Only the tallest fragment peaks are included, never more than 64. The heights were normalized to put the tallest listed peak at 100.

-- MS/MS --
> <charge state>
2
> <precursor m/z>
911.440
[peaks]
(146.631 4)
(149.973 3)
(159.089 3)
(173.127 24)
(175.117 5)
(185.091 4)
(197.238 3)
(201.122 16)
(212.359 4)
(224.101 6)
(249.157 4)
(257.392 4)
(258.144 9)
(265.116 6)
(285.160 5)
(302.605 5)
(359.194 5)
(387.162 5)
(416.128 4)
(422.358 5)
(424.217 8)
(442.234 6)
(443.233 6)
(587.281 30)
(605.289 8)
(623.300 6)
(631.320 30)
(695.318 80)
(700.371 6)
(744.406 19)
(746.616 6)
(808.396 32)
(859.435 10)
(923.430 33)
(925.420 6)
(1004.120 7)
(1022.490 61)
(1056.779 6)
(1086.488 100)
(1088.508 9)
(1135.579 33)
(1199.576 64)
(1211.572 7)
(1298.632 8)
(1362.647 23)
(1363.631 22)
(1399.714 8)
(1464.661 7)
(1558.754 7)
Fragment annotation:
175.117 y1
695.318 y5
808.396 y6
923.430 y7
1086.488 y8
1199.576 y9
1362.647 y10
201.122 b2
258.144 b3
359.194 b4
623.300 b6
631.320 y5-CH4SO
744.406 y6-CH4SO
1022.490 y8-CH4SO
1135.579 y9-CH4SO
1298.632 y10-CH4SO
442.234 b5-H2O
605.289 b6-H2O
173.127 a2
265.116 TY internal
Call: SLGTTYIYDIPEM(+15.99)FR
Assignment confidence: 99%
Calculated mass: 1820.8655 Da
Intensity explained: 74%
Cleavages seen: 10 of 14
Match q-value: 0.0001
Protein: Acetyl-CoA carboxylase 1 (ACACA, Q13085)
Location: 1592-1606
Observed mass: 1820.865 Da
Peptide ends: one end was not made by the enzyme
Stretches of unproven order: S1-L2, P11-F14

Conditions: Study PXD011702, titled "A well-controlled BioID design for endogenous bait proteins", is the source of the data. The specimen is from Homo sapiens. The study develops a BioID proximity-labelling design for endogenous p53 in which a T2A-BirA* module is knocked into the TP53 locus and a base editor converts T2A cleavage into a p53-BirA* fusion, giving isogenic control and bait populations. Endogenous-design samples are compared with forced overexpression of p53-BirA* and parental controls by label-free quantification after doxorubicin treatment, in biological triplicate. Experimental condition: strain: HCT116; material: cells; treatment: doxorubicin and biotin; dose: doxorubicin 1 µM; biotin 50 µM; time: 24 h; medium: McCoy's 5A with dialyzed FBS; extract: streptavidin enrichment of biotinylated proteins. The protease used was trypsin. Measured on Q Exactive. Fragments with a clear isotope pattern were recalculated as singly charged ions.